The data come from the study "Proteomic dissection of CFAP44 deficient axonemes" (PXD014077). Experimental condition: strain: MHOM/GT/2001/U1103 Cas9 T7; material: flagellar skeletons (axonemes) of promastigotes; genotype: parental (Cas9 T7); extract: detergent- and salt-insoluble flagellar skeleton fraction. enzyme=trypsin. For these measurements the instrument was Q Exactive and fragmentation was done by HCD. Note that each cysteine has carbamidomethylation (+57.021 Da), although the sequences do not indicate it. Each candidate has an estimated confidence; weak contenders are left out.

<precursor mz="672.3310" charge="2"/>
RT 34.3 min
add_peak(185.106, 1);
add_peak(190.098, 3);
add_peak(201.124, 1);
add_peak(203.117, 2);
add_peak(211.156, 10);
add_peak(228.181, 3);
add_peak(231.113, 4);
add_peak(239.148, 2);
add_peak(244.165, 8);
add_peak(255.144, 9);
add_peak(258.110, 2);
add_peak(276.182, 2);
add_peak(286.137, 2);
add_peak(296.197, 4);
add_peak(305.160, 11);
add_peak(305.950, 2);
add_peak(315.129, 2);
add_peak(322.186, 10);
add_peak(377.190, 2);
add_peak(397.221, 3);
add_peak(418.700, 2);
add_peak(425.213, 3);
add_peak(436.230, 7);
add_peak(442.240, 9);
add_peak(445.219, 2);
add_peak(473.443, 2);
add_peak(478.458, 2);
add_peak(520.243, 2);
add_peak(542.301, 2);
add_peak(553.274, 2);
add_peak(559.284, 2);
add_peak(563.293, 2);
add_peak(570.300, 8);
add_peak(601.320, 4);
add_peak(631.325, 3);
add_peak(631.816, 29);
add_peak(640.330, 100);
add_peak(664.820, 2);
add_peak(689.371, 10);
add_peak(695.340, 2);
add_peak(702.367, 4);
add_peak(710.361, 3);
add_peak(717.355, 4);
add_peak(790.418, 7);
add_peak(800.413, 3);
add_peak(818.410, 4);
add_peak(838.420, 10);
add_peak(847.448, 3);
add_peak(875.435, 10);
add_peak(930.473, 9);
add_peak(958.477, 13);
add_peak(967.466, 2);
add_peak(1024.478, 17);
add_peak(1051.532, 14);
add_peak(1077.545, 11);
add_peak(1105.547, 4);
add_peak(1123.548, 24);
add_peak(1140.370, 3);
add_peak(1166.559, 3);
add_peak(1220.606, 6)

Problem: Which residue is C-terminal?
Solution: Arginine (R).

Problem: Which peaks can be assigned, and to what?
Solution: y2 +FR (322.19), b4 (442.24), b5 +Q (570.30), b6 +F (717.36), b7 +T (818.41), b8 +G (875.44), y2-17 (305.16), y5-64 (563.29), y6-64 (710.36), y7-64 (838.42), y8-64 (967.47), y9-64 (1024.48), y10-64 (1123.55), b2-17 (239.15), b4-17 (425.21), b5-17 (553.27), b7-18 (800.41), b9-64 (958.48), a2 (228.18), a5 (542.30), a6 (689.37), a7 (790.42), precursor-64^2 (640.33)

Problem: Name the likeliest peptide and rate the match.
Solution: RVGEQFTGM[+15.9949]FR
Confidence: 99%